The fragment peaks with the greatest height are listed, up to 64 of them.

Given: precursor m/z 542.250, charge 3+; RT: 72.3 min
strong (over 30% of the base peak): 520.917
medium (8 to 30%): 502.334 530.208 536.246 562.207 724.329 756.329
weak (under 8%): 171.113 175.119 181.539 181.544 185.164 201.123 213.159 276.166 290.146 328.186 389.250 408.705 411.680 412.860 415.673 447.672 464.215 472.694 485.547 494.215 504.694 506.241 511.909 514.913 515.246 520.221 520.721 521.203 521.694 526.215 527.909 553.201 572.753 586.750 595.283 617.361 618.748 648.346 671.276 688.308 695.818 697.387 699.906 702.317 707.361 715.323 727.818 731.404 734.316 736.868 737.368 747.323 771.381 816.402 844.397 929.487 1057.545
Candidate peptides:
* IGLFYM[Oxidation]DNDLITR with a calcium ion in place of two protons (+37.947 Da) (unlocalised) [90%]
Species: Homo sapiens
Explained peaks: 175.12 y1; 276.17 y2; 389.25 y3; 502.33 y4; 617.36 y5; 731.40 y6; 671.28 y10++; 727.82 y11++; 485.55 y11+++; 756.33 y12++; 171.11 b2; 695.82 y11-CH4SO++; 724.33 y12-CH4SO++; 747.32 y12-H2O++; 520.92 prec-CH4SO+++; 536.25 prec-H2O+++

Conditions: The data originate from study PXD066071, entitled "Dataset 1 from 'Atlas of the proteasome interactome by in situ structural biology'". Derived from Homo sapiens. Sample conditions: treatment: in situ SDA crosslinking with UV; fraction: SEC fraction 9. Cleavage enzyme: trypsin. The measurements were made on Orbitrap Eclipse.